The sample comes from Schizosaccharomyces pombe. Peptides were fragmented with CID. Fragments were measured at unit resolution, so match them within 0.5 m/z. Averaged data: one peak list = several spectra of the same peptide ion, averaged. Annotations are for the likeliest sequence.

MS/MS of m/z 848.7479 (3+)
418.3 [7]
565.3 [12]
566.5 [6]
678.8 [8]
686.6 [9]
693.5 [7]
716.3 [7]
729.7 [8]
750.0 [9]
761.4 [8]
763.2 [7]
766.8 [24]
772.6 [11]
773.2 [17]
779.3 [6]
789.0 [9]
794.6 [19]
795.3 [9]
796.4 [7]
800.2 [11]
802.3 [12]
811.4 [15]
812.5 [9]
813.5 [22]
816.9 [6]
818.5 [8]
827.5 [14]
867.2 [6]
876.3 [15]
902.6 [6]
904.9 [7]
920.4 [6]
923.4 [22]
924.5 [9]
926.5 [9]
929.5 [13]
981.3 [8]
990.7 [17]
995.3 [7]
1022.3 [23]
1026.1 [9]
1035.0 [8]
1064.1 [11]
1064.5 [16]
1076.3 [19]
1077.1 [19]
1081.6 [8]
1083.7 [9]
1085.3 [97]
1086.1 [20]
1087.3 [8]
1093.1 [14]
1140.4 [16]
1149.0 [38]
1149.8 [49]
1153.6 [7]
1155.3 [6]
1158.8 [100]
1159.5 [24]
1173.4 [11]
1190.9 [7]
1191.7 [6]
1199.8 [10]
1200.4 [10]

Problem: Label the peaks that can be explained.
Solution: 418.3 -> y4; 565.3 -> y5; 686.6 -> b12++; 693.5 -> y6; 729.7 -> b13++; 800.2 -> b7; 811.4 -> b14++; 876.3 -> b15++; 923.4 -> y8; 924.5 -> y8 iso1; 926.5 -> b16++; 929.5 -> y16++; 990.7 -> b17++; 1064.1 -> b18++; 1085.3 -> y19++; 1149.0 -> b20++; 1149.8 -> y20-H2O++; 1153.6 -> b10; 1158.8 -> y20++; 1173.4 -> y10; 1199.8 -> b21++

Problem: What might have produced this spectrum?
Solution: VEFPVDIHSEFASYETQFGITK [confident, 99%]

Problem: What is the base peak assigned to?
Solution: Peak m/z 1158.8 -> y20++: the last 20 residues (FPVDIHSEFASYETQFGITK), charge 2+.

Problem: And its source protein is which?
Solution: Alpha-mannosidase (ams1, Q9UT61), residues 854 to 875.

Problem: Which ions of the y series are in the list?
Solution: y4, y5, y6, y8, y10, y16, y19 and y20.

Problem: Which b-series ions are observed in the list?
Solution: b7, b10, b12, b13, b14, b15, b16, b17, b18, b20 and b21.